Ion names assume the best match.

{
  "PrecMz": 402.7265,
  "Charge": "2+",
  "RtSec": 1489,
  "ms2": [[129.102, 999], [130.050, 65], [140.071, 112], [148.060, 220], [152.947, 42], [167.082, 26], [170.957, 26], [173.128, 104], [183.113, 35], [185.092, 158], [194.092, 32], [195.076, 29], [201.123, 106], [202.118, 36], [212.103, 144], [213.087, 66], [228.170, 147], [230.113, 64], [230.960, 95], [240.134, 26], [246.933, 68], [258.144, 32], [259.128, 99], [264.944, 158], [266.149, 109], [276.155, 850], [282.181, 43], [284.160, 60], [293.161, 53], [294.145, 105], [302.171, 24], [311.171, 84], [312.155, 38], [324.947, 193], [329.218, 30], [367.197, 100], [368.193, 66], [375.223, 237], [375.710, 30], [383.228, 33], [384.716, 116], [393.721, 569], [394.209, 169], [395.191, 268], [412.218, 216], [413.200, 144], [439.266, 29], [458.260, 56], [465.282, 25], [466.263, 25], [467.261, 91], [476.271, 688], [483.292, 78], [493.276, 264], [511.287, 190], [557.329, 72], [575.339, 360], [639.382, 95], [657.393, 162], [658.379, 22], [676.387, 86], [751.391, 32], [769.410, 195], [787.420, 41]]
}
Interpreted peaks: y(1)-H2O 130.05 | y(1) 148.06 | int(TV-CO) 173.13 | int(TV-H2O) 183.11 | int(TV) 201.12 | a(2) 202.12 | b(2)-H2O 212.10 | b(2)-NH3 213.09 | int(VK) 228.17 | b(2) 230.11 | y(2)-H2O 258.14 | y(2)-NH3 259.13 | y(2) 276.16 | int(TVT-H2O) 284.16 | int(TVT) 302.17 | b(3)-H2O 311.17 | b(3)-NH3 312.16 | int(TVK) 329.22 | y(3) 375.22 | parent-H2O++ 393.72 | parent-NH3++ 394.21 | b(4)-H2O 412.22 | b(4)-NH3 413.20 | y(4)-H2O 458.26 | y(4) 476.27 | b(5)-H2O 511.29 | y(5)-H2O 557.33 | y(5) 575.34 | b(6)-H2O 639.38 | b(6) 657.39 | y(6)-H2O 658.38 | y(6) 676.39
ID: QTVTVKE - 0.90
Molecular formula: C34H61N9O13; Calculated mass: 803.4389 Da; Mass error: -0.5 ppm; Bond coverage: 6 of 6

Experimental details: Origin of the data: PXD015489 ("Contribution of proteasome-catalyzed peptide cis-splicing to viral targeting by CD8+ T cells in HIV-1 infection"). Derived from Homo sapiens. The peptides went into the measurement without being digested by a protease. Data were collected on Orbitrap Fusion Lumos.